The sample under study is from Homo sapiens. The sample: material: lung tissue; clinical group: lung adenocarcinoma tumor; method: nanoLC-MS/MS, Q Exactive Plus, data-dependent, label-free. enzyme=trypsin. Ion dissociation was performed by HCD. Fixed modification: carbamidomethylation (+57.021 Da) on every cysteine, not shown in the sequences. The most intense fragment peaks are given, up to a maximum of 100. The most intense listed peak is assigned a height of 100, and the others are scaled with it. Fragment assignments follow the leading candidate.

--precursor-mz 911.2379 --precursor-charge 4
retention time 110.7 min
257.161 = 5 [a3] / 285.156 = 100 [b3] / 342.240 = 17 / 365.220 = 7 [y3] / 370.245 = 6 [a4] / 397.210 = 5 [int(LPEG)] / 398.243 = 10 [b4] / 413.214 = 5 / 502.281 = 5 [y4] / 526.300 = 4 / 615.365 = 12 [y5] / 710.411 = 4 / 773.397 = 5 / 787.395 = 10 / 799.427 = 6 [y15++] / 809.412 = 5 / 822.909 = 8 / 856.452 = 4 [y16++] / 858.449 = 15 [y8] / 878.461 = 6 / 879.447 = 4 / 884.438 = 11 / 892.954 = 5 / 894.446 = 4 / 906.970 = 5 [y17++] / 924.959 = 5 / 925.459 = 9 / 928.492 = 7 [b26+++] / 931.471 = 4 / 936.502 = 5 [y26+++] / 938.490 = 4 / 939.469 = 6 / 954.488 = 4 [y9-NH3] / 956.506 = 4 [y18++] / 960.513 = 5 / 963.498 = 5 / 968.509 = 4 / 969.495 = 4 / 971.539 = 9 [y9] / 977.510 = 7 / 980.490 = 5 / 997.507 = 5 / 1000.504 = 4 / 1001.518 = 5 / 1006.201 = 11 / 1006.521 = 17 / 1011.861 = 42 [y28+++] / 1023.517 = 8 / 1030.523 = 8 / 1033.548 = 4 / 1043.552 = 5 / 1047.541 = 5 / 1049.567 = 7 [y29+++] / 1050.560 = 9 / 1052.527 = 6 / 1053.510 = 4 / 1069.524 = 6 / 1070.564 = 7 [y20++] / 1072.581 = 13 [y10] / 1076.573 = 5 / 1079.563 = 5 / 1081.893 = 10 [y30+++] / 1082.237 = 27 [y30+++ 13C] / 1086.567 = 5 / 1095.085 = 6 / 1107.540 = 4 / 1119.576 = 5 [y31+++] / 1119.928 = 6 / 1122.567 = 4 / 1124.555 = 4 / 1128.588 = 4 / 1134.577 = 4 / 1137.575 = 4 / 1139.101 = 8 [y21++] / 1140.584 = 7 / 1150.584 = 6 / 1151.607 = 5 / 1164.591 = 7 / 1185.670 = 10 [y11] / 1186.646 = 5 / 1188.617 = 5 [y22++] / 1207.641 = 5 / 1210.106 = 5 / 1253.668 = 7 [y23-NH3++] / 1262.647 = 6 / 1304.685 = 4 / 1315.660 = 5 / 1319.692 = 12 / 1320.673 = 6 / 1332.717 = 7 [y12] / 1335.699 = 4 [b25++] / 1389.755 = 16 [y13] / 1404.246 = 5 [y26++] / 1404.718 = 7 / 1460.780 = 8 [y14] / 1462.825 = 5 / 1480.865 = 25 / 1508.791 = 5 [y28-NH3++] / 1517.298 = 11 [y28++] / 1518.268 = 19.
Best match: GVQIPLPEGINFVHEVVTNHAGFLTIGADLHFAK via the M+1 peak - 0.90
PTMs: none; Calculated mass: 3639.9202 Da; Intensity explained: 49%; Source protein: Phospholipid transfer protein (PLTP, P55058); Stretches of unproven order: G1-Q3, P7-E8, G9-F12, E15-V16, G27-D29, F32-K34